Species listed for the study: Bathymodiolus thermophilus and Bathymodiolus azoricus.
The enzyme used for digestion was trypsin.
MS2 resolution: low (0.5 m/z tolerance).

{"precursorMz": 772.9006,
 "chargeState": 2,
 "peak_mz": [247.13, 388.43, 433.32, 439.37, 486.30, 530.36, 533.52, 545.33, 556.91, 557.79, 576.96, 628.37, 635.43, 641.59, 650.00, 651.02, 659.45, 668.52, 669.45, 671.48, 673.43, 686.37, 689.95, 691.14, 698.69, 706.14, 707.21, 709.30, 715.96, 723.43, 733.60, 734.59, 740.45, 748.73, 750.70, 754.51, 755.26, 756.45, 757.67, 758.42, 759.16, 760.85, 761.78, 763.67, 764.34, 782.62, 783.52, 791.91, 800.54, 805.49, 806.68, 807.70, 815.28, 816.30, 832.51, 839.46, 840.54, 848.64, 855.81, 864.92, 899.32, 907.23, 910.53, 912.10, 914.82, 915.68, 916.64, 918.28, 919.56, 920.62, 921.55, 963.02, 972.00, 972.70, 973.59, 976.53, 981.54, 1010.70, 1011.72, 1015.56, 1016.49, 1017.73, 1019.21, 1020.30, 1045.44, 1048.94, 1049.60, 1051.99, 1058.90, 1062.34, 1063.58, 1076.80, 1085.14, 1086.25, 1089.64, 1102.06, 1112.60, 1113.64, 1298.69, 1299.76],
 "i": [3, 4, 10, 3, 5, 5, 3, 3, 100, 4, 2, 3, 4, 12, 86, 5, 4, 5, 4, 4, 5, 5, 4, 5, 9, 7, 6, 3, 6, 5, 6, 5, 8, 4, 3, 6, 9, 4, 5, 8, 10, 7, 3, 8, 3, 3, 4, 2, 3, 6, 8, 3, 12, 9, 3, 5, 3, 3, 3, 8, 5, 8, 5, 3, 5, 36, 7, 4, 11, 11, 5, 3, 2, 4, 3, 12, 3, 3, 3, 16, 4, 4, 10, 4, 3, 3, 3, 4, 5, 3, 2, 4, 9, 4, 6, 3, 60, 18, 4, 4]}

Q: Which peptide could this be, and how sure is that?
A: FVWPPIVAAMEER (prob. 99%)

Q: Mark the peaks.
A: y10 2+ 556.91 | y11 2+ 650.00 | y10 1112.60 | y10 isotope 1113.64 | y9 1015.56 | y3 or b3 433.32 | b6 740.45 | y7 805.49 | b7 839.46 | b8 910.53 | b4 530.36 | y9 isotope 1016.49 | y11 1298.69 | y5 635.43 | b2 247.13 | b7 isotope 840.54 | b9 981.54